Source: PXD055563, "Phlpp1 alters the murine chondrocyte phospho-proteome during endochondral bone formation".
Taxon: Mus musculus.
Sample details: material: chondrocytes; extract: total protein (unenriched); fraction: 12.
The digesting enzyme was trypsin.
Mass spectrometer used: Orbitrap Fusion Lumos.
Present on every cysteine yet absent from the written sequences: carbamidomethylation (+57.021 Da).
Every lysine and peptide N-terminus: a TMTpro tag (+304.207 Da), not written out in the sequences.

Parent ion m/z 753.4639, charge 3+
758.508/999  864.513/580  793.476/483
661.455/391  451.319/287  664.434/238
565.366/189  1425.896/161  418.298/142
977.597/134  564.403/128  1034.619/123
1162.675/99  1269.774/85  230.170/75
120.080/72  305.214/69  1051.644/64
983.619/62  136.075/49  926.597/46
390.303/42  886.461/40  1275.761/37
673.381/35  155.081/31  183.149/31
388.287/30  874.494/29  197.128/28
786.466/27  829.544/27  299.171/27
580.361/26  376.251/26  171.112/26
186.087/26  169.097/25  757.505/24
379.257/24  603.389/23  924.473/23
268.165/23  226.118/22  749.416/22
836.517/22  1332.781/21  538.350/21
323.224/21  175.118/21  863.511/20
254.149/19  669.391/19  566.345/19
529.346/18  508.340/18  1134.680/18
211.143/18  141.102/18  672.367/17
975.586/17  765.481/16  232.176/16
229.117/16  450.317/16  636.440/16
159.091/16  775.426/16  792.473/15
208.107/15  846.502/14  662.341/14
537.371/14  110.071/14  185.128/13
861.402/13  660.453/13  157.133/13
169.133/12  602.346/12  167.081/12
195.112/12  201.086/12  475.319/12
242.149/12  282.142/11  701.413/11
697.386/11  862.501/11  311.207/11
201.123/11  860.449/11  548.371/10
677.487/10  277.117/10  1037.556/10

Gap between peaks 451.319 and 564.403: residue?
The observed gap, 113.084, agrees with the residue mass of leucine or isoleucine (L/I), 113.084.

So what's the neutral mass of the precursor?
2257.370 Da, from (m/z − 1.00728) × 3.

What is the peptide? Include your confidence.
LFVEALGQIGPAPPLK
Confidence: very high, 99%
Runners-up: nothing close

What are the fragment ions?
120.080	imm F
141.102	int PA-CO
155.081	int GP
157.133	int AL-CO
169.097	int PA
171.112	int LG
183.149	int PL-CO
185.128	int AL
186.087	int GQ
195.112	int PP
201.086	int EA
201.123	int VE-CO
211.143	int PL
226.118	int GPA
229.117	int VE
242.149	int QI
268.165	int IGP
299.171	int LGQ
305.214	whole tag
390.303	a1
418.298	b1
451.319	y1
537.371	a2
564.403	y2
565.366	b2
636.440	a3
661.455	y3
664.434	b3
758.508	y4
765.481	a4
793.476	b4
829.544	y5
836.517	a5
846.502	b5-H2O
864.513	b5
926.597	y6
977.597	b6
983.619	y7
1034.619	b7
1134.680	a8
1162.675	b8
1275.761	b9
1332.781	b10

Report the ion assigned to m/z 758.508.
You are looking at y4 at m/z 758.508, which corresponds to the last 4 residues (PPLK), charge 1+.

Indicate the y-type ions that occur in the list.
y1, y2, y3, y4, y5, y6 and y7.

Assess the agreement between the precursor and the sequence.
m/z (calc) = 753.4638; error = +0.2 ppm.